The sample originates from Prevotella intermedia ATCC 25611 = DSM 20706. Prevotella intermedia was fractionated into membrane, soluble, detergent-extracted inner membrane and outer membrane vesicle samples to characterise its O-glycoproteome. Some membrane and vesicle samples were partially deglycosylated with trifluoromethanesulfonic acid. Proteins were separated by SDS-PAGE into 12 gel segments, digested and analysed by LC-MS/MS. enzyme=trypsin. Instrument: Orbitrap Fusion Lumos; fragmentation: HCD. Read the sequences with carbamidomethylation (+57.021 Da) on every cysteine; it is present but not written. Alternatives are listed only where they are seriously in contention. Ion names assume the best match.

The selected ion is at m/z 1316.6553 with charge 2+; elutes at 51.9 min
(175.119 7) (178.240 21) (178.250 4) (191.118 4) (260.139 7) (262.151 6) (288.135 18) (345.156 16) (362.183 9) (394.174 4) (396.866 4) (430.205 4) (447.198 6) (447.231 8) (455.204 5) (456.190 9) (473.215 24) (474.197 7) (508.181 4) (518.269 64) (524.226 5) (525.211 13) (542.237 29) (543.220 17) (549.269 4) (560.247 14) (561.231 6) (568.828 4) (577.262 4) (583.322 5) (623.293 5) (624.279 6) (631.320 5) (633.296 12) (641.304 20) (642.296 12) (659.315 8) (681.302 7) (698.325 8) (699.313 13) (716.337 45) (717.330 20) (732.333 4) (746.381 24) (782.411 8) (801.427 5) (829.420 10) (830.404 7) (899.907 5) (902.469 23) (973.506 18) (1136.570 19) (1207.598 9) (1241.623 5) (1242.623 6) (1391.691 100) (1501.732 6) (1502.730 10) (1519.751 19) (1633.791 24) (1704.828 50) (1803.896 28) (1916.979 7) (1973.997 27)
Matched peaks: y1 = 175.119, y2 = 262.151, y4 = 447.231, y5 = 518.269, y6 = 633.296, y7 = 746.381, y9 = 902.469, y10 = 973.506, y11 = 1136.570, y12 = 1207.598, y14 = 1391.691, y15 = 1519.751, y16 = 1633.791, y17 = 1704.828, y18 = 1803.896, y19 = 1916.979, y20 = 1973.997, b2 = 288.135, b3 = 345.156, b4 = 473.215, b5 = 560.247, b6 = 659.315, b7 = 716.337, b8 = 829.420, b12 = 1241.623, y4-NH3 = 430.205, y15-H2O = 1501.732, y15-NH3 = 1502.730, b4-H2O = 455.204, b4-NH3 = 456.190, b5-H2O = 542.237, b5-NH3 = 543.220, b6-H2O = 641.304, b7-H2O = 698.325, b7-NH3 = 699.313, a2 = 260.139, a6 = 631.320, a8 = 801.427, b12 13C = 1242.623
Sequences that fit:
  [+26.0157]-FNGQSVGIVANQPSAYAGVLDANASR - 75%
  anything else - 25%